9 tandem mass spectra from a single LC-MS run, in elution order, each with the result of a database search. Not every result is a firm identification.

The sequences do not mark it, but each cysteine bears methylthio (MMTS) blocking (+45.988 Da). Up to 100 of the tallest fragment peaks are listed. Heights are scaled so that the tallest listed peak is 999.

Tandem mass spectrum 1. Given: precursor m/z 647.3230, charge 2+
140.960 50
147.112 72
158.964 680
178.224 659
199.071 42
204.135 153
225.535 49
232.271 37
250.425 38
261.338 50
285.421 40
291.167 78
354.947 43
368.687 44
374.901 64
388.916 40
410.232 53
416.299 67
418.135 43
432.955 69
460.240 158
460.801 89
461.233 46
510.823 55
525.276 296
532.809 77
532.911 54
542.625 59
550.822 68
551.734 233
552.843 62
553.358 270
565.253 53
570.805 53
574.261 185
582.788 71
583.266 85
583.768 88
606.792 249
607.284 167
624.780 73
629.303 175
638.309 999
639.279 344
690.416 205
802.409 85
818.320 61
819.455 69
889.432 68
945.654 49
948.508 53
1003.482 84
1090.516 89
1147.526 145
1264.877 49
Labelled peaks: 147.112: y1 +K | 204.135: y2 +G | 291.167: y3 +S | 802.409: b7 | 889.432: b8 +S | 1003.482: b9 +N | 1090.516: b10 +S | 1147.526: b11 +G | 574.261: b11^2 | 638.309: precursor-H2O^2
Potential peptides:
* RLSQSTESNSGK (fair)

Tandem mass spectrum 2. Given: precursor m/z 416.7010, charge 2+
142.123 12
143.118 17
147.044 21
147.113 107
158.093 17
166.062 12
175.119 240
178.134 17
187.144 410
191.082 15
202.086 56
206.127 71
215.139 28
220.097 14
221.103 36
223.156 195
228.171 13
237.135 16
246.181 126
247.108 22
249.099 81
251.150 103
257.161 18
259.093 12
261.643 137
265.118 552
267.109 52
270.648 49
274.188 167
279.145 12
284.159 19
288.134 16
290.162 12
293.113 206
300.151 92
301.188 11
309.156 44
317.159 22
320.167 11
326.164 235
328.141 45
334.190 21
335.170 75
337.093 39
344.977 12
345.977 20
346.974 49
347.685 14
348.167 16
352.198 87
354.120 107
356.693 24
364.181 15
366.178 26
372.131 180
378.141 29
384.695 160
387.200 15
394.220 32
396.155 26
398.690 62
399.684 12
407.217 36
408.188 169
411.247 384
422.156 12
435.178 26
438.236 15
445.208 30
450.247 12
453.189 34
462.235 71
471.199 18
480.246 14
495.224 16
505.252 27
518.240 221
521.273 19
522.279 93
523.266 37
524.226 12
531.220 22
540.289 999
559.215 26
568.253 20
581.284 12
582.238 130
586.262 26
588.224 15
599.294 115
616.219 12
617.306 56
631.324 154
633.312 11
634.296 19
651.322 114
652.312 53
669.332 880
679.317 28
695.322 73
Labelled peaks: none made
Potential peptides: unknown

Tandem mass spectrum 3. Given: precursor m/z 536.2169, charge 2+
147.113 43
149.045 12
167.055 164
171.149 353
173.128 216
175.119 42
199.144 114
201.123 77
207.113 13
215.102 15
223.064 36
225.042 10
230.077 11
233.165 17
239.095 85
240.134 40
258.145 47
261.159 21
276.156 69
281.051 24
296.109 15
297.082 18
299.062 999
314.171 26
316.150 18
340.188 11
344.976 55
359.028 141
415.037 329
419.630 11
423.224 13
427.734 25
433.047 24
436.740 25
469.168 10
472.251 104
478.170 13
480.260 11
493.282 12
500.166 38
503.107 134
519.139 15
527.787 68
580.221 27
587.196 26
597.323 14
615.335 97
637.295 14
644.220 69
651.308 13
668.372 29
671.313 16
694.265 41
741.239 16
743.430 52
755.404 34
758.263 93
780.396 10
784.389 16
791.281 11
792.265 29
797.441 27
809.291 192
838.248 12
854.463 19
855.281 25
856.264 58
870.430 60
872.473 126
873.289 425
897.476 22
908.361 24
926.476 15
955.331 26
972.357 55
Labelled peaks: none made
Potential peptides: no peptide assigned

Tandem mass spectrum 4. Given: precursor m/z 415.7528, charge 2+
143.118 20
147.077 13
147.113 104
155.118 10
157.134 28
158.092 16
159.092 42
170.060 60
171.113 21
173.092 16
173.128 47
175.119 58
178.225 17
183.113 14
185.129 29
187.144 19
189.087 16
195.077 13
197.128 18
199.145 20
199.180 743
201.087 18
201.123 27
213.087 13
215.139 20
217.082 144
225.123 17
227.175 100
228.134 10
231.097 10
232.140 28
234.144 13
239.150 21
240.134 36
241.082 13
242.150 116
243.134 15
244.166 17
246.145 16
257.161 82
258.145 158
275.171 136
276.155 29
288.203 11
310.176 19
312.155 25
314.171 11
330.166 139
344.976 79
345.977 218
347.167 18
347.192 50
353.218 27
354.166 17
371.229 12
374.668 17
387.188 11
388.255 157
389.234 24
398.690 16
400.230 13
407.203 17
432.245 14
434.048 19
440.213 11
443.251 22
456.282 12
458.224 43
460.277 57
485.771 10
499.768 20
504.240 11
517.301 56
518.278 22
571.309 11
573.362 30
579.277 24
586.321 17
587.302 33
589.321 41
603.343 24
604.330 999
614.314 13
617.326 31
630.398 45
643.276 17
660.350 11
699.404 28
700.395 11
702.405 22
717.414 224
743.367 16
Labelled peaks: 147.113: y1 +K | 275.171: y2 +Q | 388.255: y3 +L | 517.301: y4 +E | 604.330: y5 +S | 717.414: y6 +I | 227.175: b2 +LI | 443.251: b4 +SE | 257.161: y2-H2O | 258.145: y2-NH3 | 371.229: y3-NH3 | 586.321: y5-H2O | 587.302: y5-NH3 | 699.404: y6-H2O | 199.180: a2 | 173.128: internal IS-CO | 183.113: internal IS-H2O | 189.087: internal SE-CO | 201.123: internal IS | 215.139: internal EL-CO | 217.082: internal SE | 225.123: internal EL-H2O | 242.150: internal LQ | 243.134: internal EL | 312.155: internal ISE-H2O | 330.166: internal ISE | 458.224: internal SELQ
Potential peptides:
* LISELQK (good)
Modified residues: none
Monoisotopic mass: 829.4909 Da
Precursor error: +0.2 ppm
Backbone bonds with an ion: 6 of 6

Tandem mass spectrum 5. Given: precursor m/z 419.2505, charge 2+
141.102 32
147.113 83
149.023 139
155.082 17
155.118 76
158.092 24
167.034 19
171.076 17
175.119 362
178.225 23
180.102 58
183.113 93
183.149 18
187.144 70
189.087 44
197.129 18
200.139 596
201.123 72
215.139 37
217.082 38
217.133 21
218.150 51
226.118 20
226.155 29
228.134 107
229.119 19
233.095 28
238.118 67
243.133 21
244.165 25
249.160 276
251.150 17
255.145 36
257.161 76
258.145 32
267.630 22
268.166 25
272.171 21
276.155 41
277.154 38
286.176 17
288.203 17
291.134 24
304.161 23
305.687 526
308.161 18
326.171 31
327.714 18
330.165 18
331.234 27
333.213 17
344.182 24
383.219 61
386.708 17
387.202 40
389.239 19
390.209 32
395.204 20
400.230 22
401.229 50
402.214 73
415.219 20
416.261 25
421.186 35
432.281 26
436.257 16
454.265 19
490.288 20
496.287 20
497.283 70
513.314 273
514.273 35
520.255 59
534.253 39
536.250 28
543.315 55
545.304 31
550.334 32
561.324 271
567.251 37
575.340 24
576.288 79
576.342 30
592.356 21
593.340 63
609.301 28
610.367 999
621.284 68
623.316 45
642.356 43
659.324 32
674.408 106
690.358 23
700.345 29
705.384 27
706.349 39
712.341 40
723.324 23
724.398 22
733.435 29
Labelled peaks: 175.119: y1 +R | 288.203: y2 +L | 416.261: y3 +Q | 513.314: y4 +P | 257.161: y4^2 | 610.367: y5 +P | 305.687: y5^2 | 228.134: b2 +NI | 158.092: y1-NH3 | 496.287: y4-NH3 | 593.340: y5-NH3 | 308.161: b3-NH3 | 200.139: a2 | 226.118: internal PQ | 436.257: internal IPPQ
Potential peptides:
* NIPPQLR (fair)

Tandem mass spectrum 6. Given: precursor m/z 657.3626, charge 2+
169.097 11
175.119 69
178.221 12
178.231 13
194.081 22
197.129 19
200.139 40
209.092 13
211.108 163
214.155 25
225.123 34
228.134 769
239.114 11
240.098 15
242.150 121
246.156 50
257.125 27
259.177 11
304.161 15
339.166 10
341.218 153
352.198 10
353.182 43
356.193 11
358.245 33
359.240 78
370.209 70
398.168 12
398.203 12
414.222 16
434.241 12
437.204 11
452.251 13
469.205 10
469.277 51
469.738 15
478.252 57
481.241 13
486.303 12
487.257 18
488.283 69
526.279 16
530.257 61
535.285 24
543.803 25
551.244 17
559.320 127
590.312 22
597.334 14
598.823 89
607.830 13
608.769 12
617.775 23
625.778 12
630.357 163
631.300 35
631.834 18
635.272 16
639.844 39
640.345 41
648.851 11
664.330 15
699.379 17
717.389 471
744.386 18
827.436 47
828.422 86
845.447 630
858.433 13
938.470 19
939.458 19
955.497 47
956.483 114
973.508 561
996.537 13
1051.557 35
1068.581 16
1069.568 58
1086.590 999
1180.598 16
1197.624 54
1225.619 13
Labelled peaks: none made
Potential peptides: not identified

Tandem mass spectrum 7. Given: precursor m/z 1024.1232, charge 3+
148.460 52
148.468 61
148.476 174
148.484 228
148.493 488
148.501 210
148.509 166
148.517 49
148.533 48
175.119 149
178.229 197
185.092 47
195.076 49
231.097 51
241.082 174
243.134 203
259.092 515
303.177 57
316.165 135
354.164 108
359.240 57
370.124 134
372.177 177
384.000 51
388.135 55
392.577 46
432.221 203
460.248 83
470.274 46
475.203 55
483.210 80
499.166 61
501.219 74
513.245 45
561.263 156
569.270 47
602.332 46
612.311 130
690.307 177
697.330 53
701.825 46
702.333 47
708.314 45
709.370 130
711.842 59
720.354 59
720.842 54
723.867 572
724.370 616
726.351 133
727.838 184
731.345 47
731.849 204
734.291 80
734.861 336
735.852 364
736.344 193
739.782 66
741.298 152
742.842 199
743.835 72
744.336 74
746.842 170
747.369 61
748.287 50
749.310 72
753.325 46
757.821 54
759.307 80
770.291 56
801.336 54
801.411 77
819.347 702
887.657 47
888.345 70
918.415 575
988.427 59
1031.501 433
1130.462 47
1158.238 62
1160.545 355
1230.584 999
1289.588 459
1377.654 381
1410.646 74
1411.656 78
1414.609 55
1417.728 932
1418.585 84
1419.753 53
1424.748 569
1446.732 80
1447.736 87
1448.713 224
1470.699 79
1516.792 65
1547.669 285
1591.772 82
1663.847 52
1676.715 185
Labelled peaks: none made
Potential peptides: no reliable match
Several fragments fit a peptide of similar m/z: EELEEEEELVEEEEQR, charge 2, m/z 1024.44; its peaks: 175.119: y1 | 259.092: b2 | 303.177: y2 | 372.177: b3 | 432.221: y3 | 501.219: b4 | 561.263: y4 | 690.307: y5 | 759.307: b6 | 819.347: y6 | 888.345: b7 | 918.415: y7 | 1031.501: y8 | 1160.545: y9 | 1289.588: y10 | 1547.669: y12 | 1676.715: y13

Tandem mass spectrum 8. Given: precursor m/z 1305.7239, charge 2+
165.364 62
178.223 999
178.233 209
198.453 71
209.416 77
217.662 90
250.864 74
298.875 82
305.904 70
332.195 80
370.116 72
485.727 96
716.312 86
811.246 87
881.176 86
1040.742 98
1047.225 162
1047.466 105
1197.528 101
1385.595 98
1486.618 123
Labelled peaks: none made
Potential peptides: none found

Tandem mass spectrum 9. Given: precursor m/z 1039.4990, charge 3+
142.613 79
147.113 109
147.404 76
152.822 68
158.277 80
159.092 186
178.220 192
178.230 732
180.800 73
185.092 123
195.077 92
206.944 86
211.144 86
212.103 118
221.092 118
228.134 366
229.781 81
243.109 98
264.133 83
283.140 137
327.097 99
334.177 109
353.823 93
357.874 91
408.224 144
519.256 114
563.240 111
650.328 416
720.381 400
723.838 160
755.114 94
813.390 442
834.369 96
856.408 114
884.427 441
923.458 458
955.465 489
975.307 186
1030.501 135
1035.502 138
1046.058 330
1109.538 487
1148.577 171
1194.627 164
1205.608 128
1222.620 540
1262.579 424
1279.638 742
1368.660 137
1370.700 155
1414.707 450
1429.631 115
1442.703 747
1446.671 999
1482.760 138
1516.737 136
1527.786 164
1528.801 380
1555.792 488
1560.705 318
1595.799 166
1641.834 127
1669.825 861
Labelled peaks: none made
Potential peptides: unknown

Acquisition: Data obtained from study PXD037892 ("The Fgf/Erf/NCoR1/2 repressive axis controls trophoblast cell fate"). The sample was sourced from Mus musculus. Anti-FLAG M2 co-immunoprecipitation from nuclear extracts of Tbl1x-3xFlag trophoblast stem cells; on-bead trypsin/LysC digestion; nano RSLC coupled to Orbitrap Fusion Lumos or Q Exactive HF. Sample details: strain: TSGFP trophoblast stem cell line; material: trophoblast stem cells; genotype: Tbl1x-3xFlag overexpression; treatment: PD0325901; dose: 3 µM; extract: anti-FLAG co-immunoprecipitation of nuclear extract, on-bead digest; method: Orbitrap Fusion Lumos. Proteolysis was carried out with trypsin. Fragmented by HCD.